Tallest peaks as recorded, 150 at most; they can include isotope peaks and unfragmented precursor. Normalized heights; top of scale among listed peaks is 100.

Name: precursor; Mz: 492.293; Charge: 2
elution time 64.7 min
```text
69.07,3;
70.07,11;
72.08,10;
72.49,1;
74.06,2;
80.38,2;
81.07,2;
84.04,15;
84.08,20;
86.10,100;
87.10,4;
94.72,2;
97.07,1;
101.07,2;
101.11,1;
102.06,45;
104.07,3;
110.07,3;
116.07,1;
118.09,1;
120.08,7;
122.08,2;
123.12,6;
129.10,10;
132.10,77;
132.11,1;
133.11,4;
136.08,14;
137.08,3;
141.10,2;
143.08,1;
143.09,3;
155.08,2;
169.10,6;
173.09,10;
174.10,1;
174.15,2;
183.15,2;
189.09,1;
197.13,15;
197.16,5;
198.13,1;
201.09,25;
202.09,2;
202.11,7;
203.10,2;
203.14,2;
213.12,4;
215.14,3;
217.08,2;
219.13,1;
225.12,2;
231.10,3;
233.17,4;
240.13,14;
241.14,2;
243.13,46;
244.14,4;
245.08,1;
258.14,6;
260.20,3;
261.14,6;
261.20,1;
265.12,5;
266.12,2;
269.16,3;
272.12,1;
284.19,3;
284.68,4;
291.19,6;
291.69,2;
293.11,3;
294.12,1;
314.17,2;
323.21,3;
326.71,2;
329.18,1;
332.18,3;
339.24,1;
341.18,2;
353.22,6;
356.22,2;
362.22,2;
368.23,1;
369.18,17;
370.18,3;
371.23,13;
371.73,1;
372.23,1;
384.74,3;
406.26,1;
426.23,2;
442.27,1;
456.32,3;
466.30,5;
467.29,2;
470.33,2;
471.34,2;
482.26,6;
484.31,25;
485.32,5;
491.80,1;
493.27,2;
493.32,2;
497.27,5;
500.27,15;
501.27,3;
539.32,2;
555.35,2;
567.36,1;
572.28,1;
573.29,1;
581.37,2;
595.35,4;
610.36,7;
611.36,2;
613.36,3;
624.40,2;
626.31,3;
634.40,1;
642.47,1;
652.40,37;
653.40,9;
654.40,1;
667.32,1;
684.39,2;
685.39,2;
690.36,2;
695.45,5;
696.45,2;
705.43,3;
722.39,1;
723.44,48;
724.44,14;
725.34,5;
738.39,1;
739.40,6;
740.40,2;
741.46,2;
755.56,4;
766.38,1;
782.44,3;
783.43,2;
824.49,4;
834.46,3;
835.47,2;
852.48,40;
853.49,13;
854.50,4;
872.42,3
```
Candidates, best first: {"KEILPAAEI": "almost certain, 99%"}
Modifications: none
Theoretical neutral mass: 982.5699 Da
Backbone bonds with an ion: 7 of 8
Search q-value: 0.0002
Source protein: Origin recognition complex subunit 1 (ORC1, Q13415)
Residues: 408-416
Species: Homo sapiens
Stretches of unproven order: K1-E2
What each peak is: 132.10 is y1, 261.14 is y2, 332.18 is y3, 500.27 is y5, 613.36 is y6, 258.14 is b2, 371.23 is b3, 484.31 is b4, 581.37 is b5, 291.19 is b5++, 652.40 is b6, 326.71 is b6++, 723.44 is b7, 362.22 is b7++, 852.48 is b8, 243.13 is y2-H2O, 314.17 is y3-H2O, 482.26 is y5-H2O, 595.35 is y6-H2O, 240.13 is b2-H2O, 353.22 is b3-H2O, 466.30 is b4-H2O, 634.40 is b6-H2O, 705.43 is b7-H2O, 101.11 is a1, 456.32 is a4, 695.45 is a7, 824.49 is a8, 141.10 is int(PA-CO), 143.08 is int(AA), 169.10 is int(PA), 173.09 is int(AE-CO), 201.09 is int(AE), 272.12 is int(AAE), 356.22 is int(EIL), 369.18 is int(PAAE), 70.07 is P immonium, 84.04 is E-H2O immonium, 84.08 is K-NH3 immonium, 86.10 is L/I immonium, 102.06 is E immonium, 87.10 is L/I immonium 13C, 133.11 is y1 13C, 174.10 is int(AE-CO) 13C, 202.09 is int(AE) 13C, 241.14 is b2-H2O 13C, 244.14 is y2-H2O 13C, 291.69 is b5++ 13C, 370.18 is int(PAAE) 13C, 372.23 is b3 13C, 501.27 is y5 13C, 653.40 is b6 13C, 654.40 is b6 13C2, 696.45 is a7 13C, 724.44 is b7 13C, 853.49 is b8 13C

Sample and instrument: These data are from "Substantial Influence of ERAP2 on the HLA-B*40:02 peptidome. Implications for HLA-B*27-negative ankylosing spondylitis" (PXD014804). The sample is from Homo sapiens. Digestion enzyme: none used. The measurements used Q Exactive as the mass spectrometer and HCD for fragmentation.